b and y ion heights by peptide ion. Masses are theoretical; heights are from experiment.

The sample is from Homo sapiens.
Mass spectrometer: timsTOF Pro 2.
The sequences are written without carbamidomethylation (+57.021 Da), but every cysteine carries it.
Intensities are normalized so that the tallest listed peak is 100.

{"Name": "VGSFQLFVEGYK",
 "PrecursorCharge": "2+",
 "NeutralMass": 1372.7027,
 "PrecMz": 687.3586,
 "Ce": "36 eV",
 "peak_mz": [244.129, 367.198, 496.240, 519.256, 595.309, 632.340, 742.377, 779.409, 855.461, 983.520, 1130.588, 1217.620, 1274.642],
 "intensity": [40, 30, 46, 15, 38, 28, 100, 29, 29, 10, 23, 13, 23],
 "assignment": ["b3", "y3", "y4", "b5", "y5", "b6", "y6", "b7", "y7", "y8", "y9", "y10", "y11"]}

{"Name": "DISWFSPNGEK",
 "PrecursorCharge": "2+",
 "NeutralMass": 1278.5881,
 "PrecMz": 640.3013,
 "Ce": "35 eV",
 "peak_mz": [229.118, 316.150, 333.177, 447.220, 544.273, 631.305, 778.373, 964.452, 1051.484],
 "intensity": [92, 68, 52, 23, 94, 100, 66, 42, 48],
 "assignment": ["b2", "b3", "y3", "y4", "y5", "y6", "y7", "y8", "y9"]}

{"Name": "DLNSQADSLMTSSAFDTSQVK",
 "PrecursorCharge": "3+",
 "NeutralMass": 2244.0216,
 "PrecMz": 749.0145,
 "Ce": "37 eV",
 "peak_mz": [343.161, 412.711, 430.193, 461.272, 558.252, 562.320, 629.289, 677.346, 707.848, 744.316, 751.364, 824.415, 831.348, 895.452, 908.425, 944.432, 982.484, 1069.516, 1075.472, 1170.564, 1301.604],
 "intensity": [26, 54, 36, 50, 30, 27, 46, 34, 40, 44, 56, 100, 44, 36, 36, 15, 43, 43, 19, 15, 28],
 "assignment": ["b3", "y7²⁺", "b4", "y4", "b5", "y5", "b6", "y6", "y13²⁺", "b7", "y14²⁺", "y7", "b8", "y8", "y17²⁺", "b9", "y9", "y10", "b10", "y11", "y12"]}

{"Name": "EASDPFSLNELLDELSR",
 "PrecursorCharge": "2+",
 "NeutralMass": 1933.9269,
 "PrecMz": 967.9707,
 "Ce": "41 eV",
 "peak_mz": [262.151, 375.235, 403.146, 504.278, 619.305, 647.267, 732.389, 734.299, 845.473, 847.383, 961.426, 974.515, 1088.558, 1090.469, 1201.642, 1288.674, 1435.743, 1532.796],
 "intensity": [100, 43, 57, 53, 47, 35, 64, 39, 59, 39, 39, 8, 54, 73, 8, 28, 19, 28],
 "assignment": ["y2", "y3", "b4", "y4", "y5", "b6", "y6", "b7", "y7", "b8", "b9", "y8", "y9", "b10", "y10", "y11", "y12", "y13"]}

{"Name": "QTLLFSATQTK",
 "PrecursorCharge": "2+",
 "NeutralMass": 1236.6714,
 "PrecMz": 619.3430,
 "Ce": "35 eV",
 "peak_mz": [230.114, 343.198, 376.219, 456.282, 477.267, 548.304, 635.336, 690.382, 761.419, 782.404, 862.467, 895.488, 1008.572, 1091.573, 1109.620],
 "intensity": [53, 71, 74, 36, 86, 42, 90, 38, 9, 100, 44, 59, 37, 58, 32],
 "assignment": ["b2", "b3", "y3", "b4", "y4", "y5", "y6", "b6", "b7", "y7", "b8", "y8", "y9", "b10", "y10"]}

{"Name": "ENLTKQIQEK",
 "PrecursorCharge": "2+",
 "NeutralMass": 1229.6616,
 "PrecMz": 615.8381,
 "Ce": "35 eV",
 "peak_mz": [357.177, 645.357, 714.378, 773.452, 827.462, 874.499, 955.521, 987.583, 1084.563],
 "intensity": [44, 40, 46, 62, 14, 100, 48, 56, 16],
 "assignment": ["b3", "y5", "b6", "y6", "b7", "y7", "b8", "y8", "b9"]}

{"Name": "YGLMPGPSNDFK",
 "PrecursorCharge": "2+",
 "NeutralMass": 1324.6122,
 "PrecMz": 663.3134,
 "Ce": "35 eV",
 "peak_mz": [221.092, 334.176, 465.217, 523.251, 610.283, 707.336, 861.410, 992.451],
 "intensity": [100, 38, 43, 46, 44, 43, 87, 72],
 "assignment": ["b2", "b3", "b4", "y4", "y5", "y6", "y8", "y9"]}

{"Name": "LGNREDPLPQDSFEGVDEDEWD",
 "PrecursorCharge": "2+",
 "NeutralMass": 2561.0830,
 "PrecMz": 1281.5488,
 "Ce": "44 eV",
 "peak_mz": [320.124, 570.299, 685.326, 895.463, 964.353, 1235.601, 1322.634],
 "intensity": [66, 85, 100, 77, 72, 100, 69],
 "assignment": ["y2", "b5", "b6", "b8", "y8", "b11", "b12"]}

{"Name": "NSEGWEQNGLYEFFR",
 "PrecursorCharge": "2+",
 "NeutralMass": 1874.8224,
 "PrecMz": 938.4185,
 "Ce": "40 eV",
 "peak_mz": [322.187, 331.125, 388.146, 469.256, 574.226, 598.298, 703.268, 761.362, 831.327, 874.446, 931.467, 1002.391, 1045.510, 1115.475, 1173.569, 1278.539, 1302.611, 1407.581, 1488.691, 1545.712],
 "intensity": [100, 56, 40, 34, 30, 79, 55, 57, 23, 28, 19, 23, 56, 46, 34, 7, 30, 29, 35, 19],
 "assignment": ["y2", "b3", "b4", "y3", "b5", "y4", "b6", "y5", "b7", "y6", "y7", "b9", "y8", "b10", "y9", "b11", "y10", "b12", "y11", "y12"]}

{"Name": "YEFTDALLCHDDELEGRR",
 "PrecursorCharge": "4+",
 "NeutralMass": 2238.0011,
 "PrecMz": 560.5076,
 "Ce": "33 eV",
 "peak_mz": [293.113, 315.688, 380.209, 388.242, 440.182, 563.765, 643.781, 683.293, 700.323, 756.865, 759.411, 792.383, 849.897, 874.438, 989.465],
 "intensity": [52, 77, 41, 26, 100, 29, 39, 55, 55, 26, 41, 38, 50, 8, 30],
 "assignment": ["b2", "y5²⁺", "y6²⁺", "y3", "b3", "y9²⁺", "y10²⁺", "b11²⁺", "y11²⁺", "y12²⁺", "y6", "y13²⁺", "y14²⁺", "y7", "y8"]}

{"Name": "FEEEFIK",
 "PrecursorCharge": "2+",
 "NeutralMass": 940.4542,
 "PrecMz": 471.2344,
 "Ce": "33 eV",
 "peak_mz": [260.197, 277.118, 406.161, 407.265, 536.308, 665.350, 794.393],
 "intensity": [90, 94, 100, 53, 24, 52, 51],
 "assignment": ["y2", "b2", "b3", "y3", "y4", "y5", "y6"]}

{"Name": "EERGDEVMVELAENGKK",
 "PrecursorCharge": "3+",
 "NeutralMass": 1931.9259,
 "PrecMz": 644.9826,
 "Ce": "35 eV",
 "peak_mz": [332.229, 446.272, 473.700, 494.277, 575.315, 587.242, 646.352, 716.285, 759.436, 815.353, 888.479, 946.393, 987.547, 1045.462, 1174.505],
 "intensity": [42, 28, 100, 63, 8, 53, 33, 48, 44, 40, 97, 73, 66, 23, 27],
 "assignment": ["y3", "y4", "b8²⁺", "y9²⁺", "y5", "b5", "y6", "b6", "y7", "b7", "y8", "b8", "y9", "b9", "b10"]}

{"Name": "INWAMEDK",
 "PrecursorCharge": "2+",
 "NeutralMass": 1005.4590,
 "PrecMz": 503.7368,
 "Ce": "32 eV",
 "peak_mz": [262.140, 391.182, 414.214, 485.251, 522.223, 593.260, 779.339, 860.361, 893.382],
 "intensity": [32, 67, 48, 52, 72, 100, 80, 25, 31],
 "assignment": ["y2", "y3", "b3", "b4", "y4", "y5", "y6", "b7", "y7"]}

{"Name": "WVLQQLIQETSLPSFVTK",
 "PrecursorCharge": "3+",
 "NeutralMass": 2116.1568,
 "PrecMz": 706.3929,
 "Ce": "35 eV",
 "peak_mz": [399.239, 655.356, 678.382, 768.440, 878.498, 881.524, 1108.589, 1236.647],
 "intensity": [56, 100, 93, 48, 45, 86, 41, 12],
 "assignment": ["b3", "b5", "y6", "b6", "y8", "b7", "y10", "y11"]}